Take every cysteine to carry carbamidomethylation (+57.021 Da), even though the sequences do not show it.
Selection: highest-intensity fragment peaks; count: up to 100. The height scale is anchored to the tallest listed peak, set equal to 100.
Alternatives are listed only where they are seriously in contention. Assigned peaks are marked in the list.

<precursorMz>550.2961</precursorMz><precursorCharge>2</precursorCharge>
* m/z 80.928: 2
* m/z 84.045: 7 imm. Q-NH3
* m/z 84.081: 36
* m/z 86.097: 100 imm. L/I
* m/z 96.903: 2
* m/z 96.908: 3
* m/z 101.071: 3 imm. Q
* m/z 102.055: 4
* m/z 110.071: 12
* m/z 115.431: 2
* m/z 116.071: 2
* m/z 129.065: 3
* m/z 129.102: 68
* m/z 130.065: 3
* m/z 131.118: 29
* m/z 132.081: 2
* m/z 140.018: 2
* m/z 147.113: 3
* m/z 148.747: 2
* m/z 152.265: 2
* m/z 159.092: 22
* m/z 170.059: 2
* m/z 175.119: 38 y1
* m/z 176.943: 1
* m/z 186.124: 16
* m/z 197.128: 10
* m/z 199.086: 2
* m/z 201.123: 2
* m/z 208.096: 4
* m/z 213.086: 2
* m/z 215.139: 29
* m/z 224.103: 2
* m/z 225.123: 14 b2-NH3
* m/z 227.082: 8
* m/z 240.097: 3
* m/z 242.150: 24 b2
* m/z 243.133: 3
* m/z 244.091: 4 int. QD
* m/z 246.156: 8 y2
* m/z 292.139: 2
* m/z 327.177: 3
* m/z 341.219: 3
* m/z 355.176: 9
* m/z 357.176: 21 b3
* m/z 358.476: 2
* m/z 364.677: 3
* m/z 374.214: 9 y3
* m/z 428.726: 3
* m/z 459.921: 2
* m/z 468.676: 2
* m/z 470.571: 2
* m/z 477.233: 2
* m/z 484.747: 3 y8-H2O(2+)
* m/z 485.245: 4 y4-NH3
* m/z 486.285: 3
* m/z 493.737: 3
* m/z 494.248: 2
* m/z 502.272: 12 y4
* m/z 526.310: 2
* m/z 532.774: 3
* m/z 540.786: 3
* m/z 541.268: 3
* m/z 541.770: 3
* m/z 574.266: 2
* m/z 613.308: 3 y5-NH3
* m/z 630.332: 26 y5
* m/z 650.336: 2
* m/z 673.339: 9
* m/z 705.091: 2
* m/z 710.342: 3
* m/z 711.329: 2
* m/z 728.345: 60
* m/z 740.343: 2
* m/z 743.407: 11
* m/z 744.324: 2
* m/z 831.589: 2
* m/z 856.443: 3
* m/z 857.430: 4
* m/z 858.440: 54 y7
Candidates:
- LQDIQQQAR, probability 0.99
Molecular formula: C45H78N16O16 | Precursor mass error: -0.5 ppm | Share of listed intensity explained: 43% | Measured neutral mass: 1098.578 Da | Order taken from the database: L1-Q2

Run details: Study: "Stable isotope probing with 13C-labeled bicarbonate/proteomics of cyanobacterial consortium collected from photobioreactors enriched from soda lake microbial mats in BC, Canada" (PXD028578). The sample under study is from Phormidium sp. OSCR. Sample conditions: material: cell pellet; treatment: 13C-bicarbonate (2% 13C); setting: stirred photobioreactor, 16:8 h light:dark. Peptides were produced with trypsin as the protease. Tandem mass spectra were obtained on Q Exactive by means of HCD fragmentation.